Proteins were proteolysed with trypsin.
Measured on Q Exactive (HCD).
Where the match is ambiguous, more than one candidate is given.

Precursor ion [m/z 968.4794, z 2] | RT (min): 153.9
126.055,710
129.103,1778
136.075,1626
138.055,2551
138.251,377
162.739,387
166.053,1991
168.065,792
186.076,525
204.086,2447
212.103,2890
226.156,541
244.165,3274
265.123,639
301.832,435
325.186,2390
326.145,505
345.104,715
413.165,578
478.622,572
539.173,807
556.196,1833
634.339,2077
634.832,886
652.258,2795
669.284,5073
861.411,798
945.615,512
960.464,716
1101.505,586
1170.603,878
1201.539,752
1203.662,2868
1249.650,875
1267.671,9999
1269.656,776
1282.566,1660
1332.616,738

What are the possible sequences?
1) DDNPNLPPLVRPEVDVM(+15.99) (confidence 0.99)

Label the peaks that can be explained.
166.053 y1 | 265.123 y2 | 861.411 y7 | 1267.671 y11 | 634.339 y11(2+) | 345.104 b3 | 556.196 b5 | 669.284 b6 | 1249.650 y11-18 | 539.173 b5-17 | 652.258 b6-17 | 212.103 NP internal | 325.186 PNL internal | 326.145 NPN internal

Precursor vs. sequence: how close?
The theoretical value, m/z 968.4777, yields a relative error of +1.8 ppm.

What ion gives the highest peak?
The peak at m/z 1267.671 is assigned to y11, which represents the last 11 residues (PPLVRPEVDVM), charge 1+.

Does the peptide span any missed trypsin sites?
No.